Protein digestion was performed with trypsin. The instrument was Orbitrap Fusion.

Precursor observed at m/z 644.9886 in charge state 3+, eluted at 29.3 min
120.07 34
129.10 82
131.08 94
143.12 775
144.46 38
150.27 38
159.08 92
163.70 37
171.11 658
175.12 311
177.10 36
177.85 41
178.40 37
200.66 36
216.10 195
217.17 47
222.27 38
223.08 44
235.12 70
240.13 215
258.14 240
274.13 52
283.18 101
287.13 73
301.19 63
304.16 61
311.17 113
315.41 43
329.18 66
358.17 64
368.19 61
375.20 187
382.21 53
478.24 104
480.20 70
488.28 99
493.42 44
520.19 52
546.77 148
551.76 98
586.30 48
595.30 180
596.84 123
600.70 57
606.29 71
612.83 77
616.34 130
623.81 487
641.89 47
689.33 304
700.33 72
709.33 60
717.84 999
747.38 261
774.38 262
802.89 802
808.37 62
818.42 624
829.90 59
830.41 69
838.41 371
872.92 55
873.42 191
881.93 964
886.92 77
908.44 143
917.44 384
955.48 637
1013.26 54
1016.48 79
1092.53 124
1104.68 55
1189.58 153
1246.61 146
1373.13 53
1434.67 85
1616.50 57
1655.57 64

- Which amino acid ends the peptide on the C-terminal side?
  Arginine, symbol R.

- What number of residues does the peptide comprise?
  It has 19 residues.

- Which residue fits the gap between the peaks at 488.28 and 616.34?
  Between the peaks lies a gap of 128.06, matching glutamine (Q), for which the residue mass is 128.06.

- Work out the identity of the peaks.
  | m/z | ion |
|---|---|
| 131.08 | internal-AS-CO |
| 143.12 | a2 |
| 159.08 | internal-AS |
| 171.11 | b2 |
| 175.12 | y1 |
| 216.10 | internal-SAG |
| 235.12 | internal-PH |
| 240.13 | b3-H2O |
| 258.14 | b3 |
| 287.13 | y2-NH3 |
| 301.19 | a4 |
| 304.16 | y2 |
| 311.17 | b4-H2O |
| 329.18 | b4 |
| 358.17 | y3-NH3 |
| 368.19 | b5-H2O |
| 375.20 | y3 |
| 478.24 | y8++ |
| 488.28 | y4 |
| 546.77 | y9++ |
| 586.30 | y10-H2O++ |
| 595.30 | y10++ |
| 616.34 | y5 |
| 623.81 | y11++ |
| 689.33 | y12++ |
| 709.33 | y13-NH3++ |
| 717.84 | y13++ |
| 747.38 | y6 |
| 774.38 | y14++ |
| 802.89 | y15++ |
| 818.42 | y7 |
| 829.90 | y16-NH3++ |
| 838.41 | y16++ |
| 872.92 | y17-H2O++ |
| 873.42 | y17-NH3++ |
| 881.93 | y17++ |
| 908.44 | y18-H2O++ |
| 917.44 | y18++ |
| 955.48 | y8 |
| 1092.53 | y9 |
| 1189.58 | y10 |
| 1246.61 | y11 |
| 1434.67 | y13 |

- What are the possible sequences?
  VASAGLGMGPHHAMQIAER
Probability: 99%

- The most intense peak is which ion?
  The identity of the m/z 717.84 peak is y13++: the last 13 residues (GMGPHHAMQIAER), charge 2+.

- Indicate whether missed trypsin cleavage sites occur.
  The peptide contains none.